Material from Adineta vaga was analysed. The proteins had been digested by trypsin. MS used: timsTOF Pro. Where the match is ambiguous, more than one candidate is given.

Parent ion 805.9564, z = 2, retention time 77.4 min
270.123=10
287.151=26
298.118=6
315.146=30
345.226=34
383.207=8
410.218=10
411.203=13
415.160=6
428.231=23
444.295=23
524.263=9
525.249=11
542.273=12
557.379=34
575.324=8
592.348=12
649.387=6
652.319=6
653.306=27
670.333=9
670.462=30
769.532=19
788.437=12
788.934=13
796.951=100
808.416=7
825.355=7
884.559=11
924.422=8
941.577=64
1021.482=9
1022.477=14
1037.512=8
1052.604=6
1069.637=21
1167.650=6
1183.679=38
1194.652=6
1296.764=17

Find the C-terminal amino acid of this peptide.
Arginine (R)

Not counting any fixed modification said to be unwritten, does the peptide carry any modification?
No, there is none to report.

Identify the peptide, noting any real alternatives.
QWINQGDVILVGLR
Reliability: 0.99

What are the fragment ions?
prec-H2O++ (796.95), y9 (941.58), y11 (1183.68), y3 (345.23), y5 (557.38), b2 (315.15), y6 (670.46), b5-NH3 (653.31), a2 (287.15), y4 (444.30), b3 (428.23), y10 (1069.64), y7 (769.53), y12 (1296.76), b3-NH3 (411.20), b4 (542.27), y11++ (592.35), b4-NH3 (525.25), y8 (884.56), b3-H2O (410.22), b4-H2O (524.26), b5 (670.33), b9-NH3 (1037.51), b8-NH3 (924.42), b7-NH3 (825.36), b2-NH3 (298.12), internal-NQGD (415.16), y10-NH3 (1052.60), b5-H2O (652.32)